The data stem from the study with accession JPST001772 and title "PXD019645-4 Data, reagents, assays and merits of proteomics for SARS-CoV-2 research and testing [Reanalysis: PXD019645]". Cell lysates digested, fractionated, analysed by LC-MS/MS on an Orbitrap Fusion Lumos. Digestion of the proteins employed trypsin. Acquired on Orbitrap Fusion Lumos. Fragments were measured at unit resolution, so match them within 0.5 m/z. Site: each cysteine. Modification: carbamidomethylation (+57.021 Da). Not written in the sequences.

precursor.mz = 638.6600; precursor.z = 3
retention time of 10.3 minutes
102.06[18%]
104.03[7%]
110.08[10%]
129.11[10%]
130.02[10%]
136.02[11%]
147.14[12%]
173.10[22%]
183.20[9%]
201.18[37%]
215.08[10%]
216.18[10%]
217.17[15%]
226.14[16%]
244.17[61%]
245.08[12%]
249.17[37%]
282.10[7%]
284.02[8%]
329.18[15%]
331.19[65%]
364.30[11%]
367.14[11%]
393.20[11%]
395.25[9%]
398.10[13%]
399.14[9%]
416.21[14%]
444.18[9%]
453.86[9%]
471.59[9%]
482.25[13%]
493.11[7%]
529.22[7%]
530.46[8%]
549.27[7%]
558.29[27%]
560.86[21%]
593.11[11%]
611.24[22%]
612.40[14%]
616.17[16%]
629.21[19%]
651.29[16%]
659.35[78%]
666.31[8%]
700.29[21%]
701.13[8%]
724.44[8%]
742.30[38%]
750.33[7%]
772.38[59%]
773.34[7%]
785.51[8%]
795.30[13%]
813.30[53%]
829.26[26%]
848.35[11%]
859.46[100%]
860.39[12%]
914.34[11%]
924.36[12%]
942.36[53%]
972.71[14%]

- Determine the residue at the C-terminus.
  Lysine, K.

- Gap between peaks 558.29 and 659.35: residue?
  Observed 101.06, residue mass 101.05, matched to threonine (T).

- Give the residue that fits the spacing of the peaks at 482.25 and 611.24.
  The spacing of 128.99 matches glutamate (E), whose residue mass is 129.04.

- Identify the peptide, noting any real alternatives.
  ISGHSEMAELSLTNISPK, confident

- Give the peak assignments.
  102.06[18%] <n/a>
104.03[7%] <immonium M>
110.08[10%] <immonium H>
129.11[10%] <y1-H2O>
130.02[10%] <n/a>
136.02[11%] <n/a>
147.14[12%] <y1>
173.10[22%] <a2>
183.20[9%] <n/a>
201.18[37%] <b2>
215.08[10%] <n/a>
216.18[10%] <n/a>
217.17[15%] <n/a>
226.14[16%] <y2-H2O>
244.17[61%] <y2>
245.08[12%] <n/a>
249.17[37%] <n/a>
282.10[7%] <n/a>
284.02[8%] <n/a>
329.18[15%] <n/a>
331.19[65%] <y3>
364.30[11%] <n/a>
367.14[11%] <a4>
393.20[11%] <n/a>
395.25[9%] <b4>
398.10[13%] <n/a>
399.14[9%] <n/a>
416.21[14%] <n/a>
444.18[9%] <y4>
453.86[9%] <n/a>
471.59[9%] <b9++>
482.25[13%] <b5>
493.11[7%] <n/a>
529.22[7%] <n/a>
530.46[8%] <n/a>
549.27[7%] <n/a>
558.29[27%] <y5>
560.86[21%] <n/a>
593.11[11%] <n/a>
611.24[22%] <b6>
612.40[14%] <n/a>
616.17[16%] <n/a>
629.21[19%] <n/a>
651.29[16%] <n/a>
659.35[78%] <y6>
666.31[8%] <n/a>
700.29[21%] <n/a>
701.13[8%] <n/a>
724.44[8%] <n/a>
742.30[38%] <b7>
750.33[7%] <n/a>
772.38[59%] <y7>
773.34[7%] <y7 isotope>
785.51[8%] <n/a>
795.30[13%] <b8-H2O>
813.30[53%] <b8>
829.26[26%] <n/a>
848.35[11%] <n/a>
859.46[100%] <y8>
860.39[12%] <y8 isotope>
914.34[11%] <n/a>
924.36[12%] <b9-H2O>
942.36[53%] <b9>
972.71[14%] <n/a>